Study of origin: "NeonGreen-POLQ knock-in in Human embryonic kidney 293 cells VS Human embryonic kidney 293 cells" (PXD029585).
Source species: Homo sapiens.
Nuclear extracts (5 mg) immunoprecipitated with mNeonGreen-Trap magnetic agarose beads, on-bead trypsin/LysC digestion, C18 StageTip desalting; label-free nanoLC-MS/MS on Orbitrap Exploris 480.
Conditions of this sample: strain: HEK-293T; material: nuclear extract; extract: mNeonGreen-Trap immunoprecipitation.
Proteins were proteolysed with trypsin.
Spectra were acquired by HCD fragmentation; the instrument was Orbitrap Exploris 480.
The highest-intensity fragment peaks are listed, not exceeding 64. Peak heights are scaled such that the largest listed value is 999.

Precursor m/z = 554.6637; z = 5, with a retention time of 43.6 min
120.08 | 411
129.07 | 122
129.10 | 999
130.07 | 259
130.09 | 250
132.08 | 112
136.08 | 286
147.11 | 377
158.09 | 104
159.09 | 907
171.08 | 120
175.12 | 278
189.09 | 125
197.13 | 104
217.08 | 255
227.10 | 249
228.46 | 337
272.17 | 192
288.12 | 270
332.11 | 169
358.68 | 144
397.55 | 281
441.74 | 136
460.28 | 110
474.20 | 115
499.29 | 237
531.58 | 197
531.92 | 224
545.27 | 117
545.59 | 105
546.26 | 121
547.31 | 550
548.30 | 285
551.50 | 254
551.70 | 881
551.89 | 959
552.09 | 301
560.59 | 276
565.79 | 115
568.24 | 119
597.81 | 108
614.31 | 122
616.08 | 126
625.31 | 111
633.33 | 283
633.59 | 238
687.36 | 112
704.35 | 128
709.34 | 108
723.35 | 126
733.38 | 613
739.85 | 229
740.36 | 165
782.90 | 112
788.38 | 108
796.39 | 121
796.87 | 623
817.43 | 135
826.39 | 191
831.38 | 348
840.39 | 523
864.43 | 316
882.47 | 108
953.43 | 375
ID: TDDVHAKDNTRPGANSPEMWSEAIK
Estimated confidence: fairly confident
Other contenders: -
Molecular formula: C116H181N35O42S
Theoretical neutral mass: 2768.2824 Da
Error: -0.1 ppm
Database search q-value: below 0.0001
From protein: ATP-dependent RNA helicase DDX1 (DDX1, Q92499)
Protein positions: 466-490
Protein's organism: Homo sapiens
Measured neutral mass: 2768.282 Da
Stretches of unproven order: T1-D2, V4-H5, A6-A14, P17-E18, E22-I24
Peak annotations: y1-H2O+ = 129.10; y1-NH3+ = 130.09; y1+ = 147.11; immonium W = 159.09; a2+ = 189.09; b2+ = 217.08; int(SEA) = 288.12; b3+ = 332.11; y6-NH3++ = 358.68; y4+ = 460.28; int(WSEA) = 474.20; b15+++ = 531.58; b15+++ isotope = 531.92; y5+ = 547.31; b16+++ = 560.59; b5+ = 568.24; y6+ = 733.38; b14++ = 739.85; b15++ = 796.87; b16-H2O++ = 831.38; b16++ = 840.39; y7+ = 864.43; b18++ = 953.43